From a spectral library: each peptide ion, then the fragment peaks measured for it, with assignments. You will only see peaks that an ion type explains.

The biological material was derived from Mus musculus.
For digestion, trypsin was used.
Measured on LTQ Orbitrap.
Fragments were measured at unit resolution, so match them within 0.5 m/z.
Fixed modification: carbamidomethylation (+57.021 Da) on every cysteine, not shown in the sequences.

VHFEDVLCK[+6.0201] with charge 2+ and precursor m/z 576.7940
209.19 5 a2
237.04 27 b2
296.19 3 y2-NH3
384.35 8 b3
513.25 4 b4
525.65 15 y4
527.17 21 y8(2+)
567.89 32 parent-H2O(2+)
610.35 4 b5-H2O
628.29 7 b5
727.45 7 b6
769.54 15 y6
916.48 100 y7
917.47 13 y7 13C
1000.57 7 b8
Probability: 99%

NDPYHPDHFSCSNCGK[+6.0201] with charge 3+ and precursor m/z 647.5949
230.13 7 b2
483.24 3 y8(2+)
484.34 3 y4
571.28 100 y5
657.82 19 y11(2+)
726.34 12 y12(2+)
731.41 5 y6
807.84 8 y13(2+)
818.46 10 y7
856.41 93 y14(2+)
976.34 3 b8
Probability: 99%

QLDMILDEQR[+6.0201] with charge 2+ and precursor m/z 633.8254
438.36 6 y3
471.18 4 b4-NH3
553.38 18 y4
573.41 2 a5
601.28 4 b5
624.85 100 parent-H2O(2+)
666.43 29 y5
714.38 2 b6
779.62 8 y6
811.49 1 b7-H2O
910.55 3 y7
1025.54 8 y8
Probability: 99%

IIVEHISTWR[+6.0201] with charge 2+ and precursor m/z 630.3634
367.28 19 y2
403.44 56 y6(2+)
468.30 15 y3
517.27 91 y8(2+)
555.38 60 y4
621.64 100 parent-H2O(2+)
668.37 41 y5
805.47 74 y6
806.43 22 y6 13C
934.52 31 y7
1033.43 35 y8
Probability: 99%

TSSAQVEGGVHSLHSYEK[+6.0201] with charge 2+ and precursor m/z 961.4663
445.30 15 y3
532.39 42 y4
651.34 11 y5-H2O
669.43 29 y5
685.40 10 b7-H2O
696.03 14 b14(2+)
703.40 11 b7
782.44 24 y6
824.05 19 y15(2+)
851.45 10 y7-H2O
867.71 42 y16(2+)
869.38 61 y7
885.58 100 b17(2+)
898.52 13 b10-H2O
916.37 14 b10
952.35 81 parent-H2O(2+)
1006.58 71 y8
1007.62 10 y8 13C
1035.48 15 b11-H2O
1053.47 55 b11
1105.57 13 y9
1140.44 20 b12
1162.63 25 y10
1219.59 95 y11
1220.60 22 y11 13C
1235.56 22 b13-H2O
1253.70 38 b13
1348.72 77 y12
1349.81 14 y12 13C
1372.68 11 b14-H2O
1390.66 62 b14
1391.74 21 b14 13C
1429.79 10 y13-H2O
1447.76 42 y13
1448.85 9 y13 13C
1477.70 17 b15
Probability: 99%